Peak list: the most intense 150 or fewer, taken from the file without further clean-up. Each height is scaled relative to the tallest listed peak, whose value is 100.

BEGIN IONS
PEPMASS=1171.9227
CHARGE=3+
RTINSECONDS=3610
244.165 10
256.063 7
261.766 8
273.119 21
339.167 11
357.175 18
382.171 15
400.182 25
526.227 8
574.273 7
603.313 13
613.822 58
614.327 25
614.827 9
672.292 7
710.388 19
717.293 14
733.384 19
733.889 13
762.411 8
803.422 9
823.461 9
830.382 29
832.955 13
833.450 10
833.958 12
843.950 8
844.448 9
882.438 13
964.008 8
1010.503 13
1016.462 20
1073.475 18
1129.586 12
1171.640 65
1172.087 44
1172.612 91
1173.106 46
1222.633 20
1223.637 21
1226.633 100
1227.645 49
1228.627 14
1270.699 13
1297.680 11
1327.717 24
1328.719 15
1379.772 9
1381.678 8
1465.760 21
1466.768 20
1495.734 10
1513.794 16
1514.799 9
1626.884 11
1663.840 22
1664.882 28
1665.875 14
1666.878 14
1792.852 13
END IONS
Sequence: (+57.02)-SQPSSQPLQSGQVLPSATPTPAAPPTSQQELQAK
Confidence in the match: 0.40
Neutral mass: 3512.746 Da
Peak identities: 273.119 b2; 357.175 internal PSAT; 400.182 internal QPSS; 526.227 b5-H2O; 613.822 y11(2+); 614.327 y11(2+)+i; 614.827 y11(2+)+2i; 672.292 b6; 733.384 y14(2+); 733.889 y14(2+)+i; 844.448 y7; 882.438 b8; 1010.503 b9; 1129.586 y10; 1226.633 y11; 1227.645 y11+i; 1297.680 y12; 1381.678 b13; 1465.760 y14; 1466.768 y14+i; 1663.840 y16

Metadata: The sample was obtained from Mus musculus. Sample conditions: strain: C57BL/6; material: forebrain; time: postnatal day 0; genotype: Mettl14 conditional knockout (Nestin-Cre); treatment: Ythdf2 antibody pull-down; extract: co-immunoprecipitation, in-gel digest. The peptides result from digestion with trypsin. How were the spectra acquired? On Q Exactive Plus, using HCD.